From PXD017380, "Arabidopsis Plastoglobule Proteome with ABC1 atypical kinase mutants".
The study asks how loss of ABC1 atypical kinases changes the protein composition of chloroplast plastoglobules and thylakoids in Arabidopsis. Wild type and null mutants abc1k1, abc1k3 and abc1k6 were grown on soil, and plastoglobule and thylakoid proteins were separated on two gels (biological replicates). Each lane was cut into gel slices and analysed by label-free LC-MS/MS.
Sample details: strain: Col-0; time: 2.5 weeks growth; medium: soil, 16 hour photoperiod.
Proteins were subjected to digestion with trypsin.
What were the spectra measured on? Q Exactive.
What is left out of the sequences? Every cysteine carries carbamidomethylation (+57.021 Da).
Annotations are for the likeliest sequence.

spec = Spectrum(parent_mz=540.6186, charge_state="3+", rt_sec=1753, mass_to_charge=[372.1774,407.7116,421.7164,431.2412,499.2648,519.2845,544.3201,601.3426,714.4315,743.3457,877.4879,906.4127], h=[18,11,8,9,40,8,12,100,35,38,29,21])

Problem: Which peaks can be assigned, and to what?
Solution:
431.2412	y3
544.3201	y4
601.3426	y5
714.4315	y6
877.4879	y7
499.2648	b4
743.3457	b6
372.1774	b6++
906.4127	b7
519.2845	precursor-CH4SO+++

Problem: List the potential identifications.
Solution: LRNDPM[+15.9949]YLGLQQR, 99%

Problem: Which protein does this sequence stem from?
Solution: NAD-dependent malic enzyme 1, mitochondrial (NAD-ME1, Q9SIU0), residues 243 to 255.

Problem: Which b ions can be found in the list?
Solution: b4, b6 and b7.